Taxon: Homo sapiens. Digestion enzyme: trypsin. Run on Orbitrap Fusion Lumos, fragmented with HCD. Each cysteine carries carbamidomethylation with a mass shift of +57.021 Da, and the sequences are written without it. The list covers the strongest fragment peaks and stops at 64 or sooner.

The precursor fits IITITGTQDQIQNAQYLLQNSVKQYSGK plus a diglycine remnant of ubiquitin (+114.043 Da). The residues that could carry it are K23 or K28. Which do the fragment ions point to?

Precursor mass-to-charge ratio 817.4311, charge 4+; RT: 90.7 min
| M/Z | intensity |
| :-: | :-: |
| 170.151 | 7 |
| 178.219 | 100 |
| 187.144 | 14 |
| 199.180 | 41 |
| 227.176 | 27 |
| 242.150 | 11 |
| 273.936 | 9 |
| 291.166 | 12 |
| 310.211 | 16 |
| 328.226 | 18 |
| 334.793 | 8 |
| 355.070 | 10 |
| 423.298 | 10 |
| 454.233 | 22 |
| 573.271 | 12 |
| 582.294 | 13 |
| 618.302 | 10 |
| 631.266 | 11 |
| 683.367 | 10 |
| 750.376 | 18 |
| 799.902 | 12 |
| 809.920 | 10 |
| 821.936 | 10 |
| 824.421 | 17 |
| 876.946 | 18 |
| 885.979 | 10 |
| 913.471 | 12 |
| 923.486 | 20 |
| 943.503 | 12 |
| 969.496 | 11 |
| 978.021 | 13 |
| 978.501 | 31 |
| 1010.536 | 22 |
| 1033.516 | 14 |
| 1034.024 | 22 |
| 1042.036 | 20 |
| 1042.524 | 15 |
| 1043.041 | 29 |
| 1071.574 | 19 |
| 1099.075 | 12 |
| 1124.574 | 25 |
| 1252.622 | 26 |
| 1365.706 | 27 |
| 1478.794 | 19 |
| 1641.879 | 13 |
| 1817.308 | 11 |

The answer is K23, corresponding to IITITGTQDQIQNAQYLLQNSVK[GG]QYSGK. Take y3 at 291.166, y4 at 454.233 and y5 at 582.294: this evidence fits K23 and not K28.

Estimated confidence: 99%
Fragment matches: 199.180 is a2, 1365.706 is y11, 227.176 is b2, 1252.622 is y10, 1124.574 is y9, 454.233 is y4, 1010.536 is y8, 1034.024 is y17-NH3++ isotope, 923.486 is y7, 1042.036 is y17++, 1478.794 is y12, 1071.574 is b10, 876.946 is y14-NH3++, 328.226 is b3, 824.421 is y6, 310.211 is b3-H2O, 1033.516 is y17-NH3++, 582.294 is y5, 978.021 is y16++, 1641.879 is y13, 943.503 is b9, 291.166 is y3, 969.496 is y16-NH3++, 242.150 is QI internal, 423.298 is b4-H2O, 683.367 is y11++, 618.302 is y10-NH3++